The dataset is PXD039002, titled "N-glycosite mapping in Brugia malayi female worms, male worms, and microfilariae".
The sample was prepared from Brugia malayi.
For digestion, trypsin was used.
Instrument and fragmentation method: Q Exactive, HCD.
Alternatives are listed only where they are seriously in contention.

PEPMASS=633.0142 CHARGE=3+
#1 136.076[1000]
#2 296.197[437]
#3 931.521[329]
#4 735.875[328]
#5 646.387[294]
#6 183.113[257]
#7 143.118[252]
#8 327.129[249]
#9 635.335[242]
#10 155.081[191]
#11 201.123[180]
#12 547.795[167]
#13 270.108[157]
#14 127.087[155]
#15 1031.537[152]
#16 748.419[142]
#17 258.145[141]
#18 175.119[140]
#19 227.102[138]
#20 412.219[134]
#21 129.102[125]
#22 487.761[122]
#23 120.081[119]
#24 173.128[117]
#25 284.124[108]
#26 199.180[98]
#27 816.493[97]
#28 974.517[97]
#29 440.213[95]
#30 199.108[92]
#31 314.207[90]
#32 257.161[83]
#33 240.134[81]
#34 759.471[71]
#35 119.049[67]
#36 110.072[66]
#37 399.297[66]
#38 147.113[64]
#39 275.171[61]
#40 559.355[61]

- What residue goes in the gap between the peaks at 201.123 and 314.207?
  Delta = 113.084; match: leucine or isoleucine (L/I) (residue mass 113.084).

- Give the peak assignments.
  y1 +K	147.113
y2 +Q	275.171
y6	635.335
y7 +I	748.419
y9 +PE	974.517
y9++	487.761
y10 +G	1031.537
y15++	735.875
b2 +VT	201.123
b3 +L	314.207
y1-H2O	129.102
y2-H2O	257.161
y2-NH3	258.145
b2-H2O	183.113
b3-H2O	296.197
a2	173.128
int. PGD	270.108
int. GPE	284.124
int. PGDG	327.129
int. PGDGI	440.213

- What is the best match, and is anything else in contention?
  VTLIPGDGIGPEISSSVQK [firm]

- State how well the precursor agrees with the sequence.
  Theory gives m/z 633.0141; the error is then +0.2 ppm.

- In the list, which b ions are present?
  b2 and b3.

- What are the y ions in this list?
  y1, y2, y6, y7, y9, y10 and y15.

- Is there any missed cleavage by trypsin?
  Zero missed sites.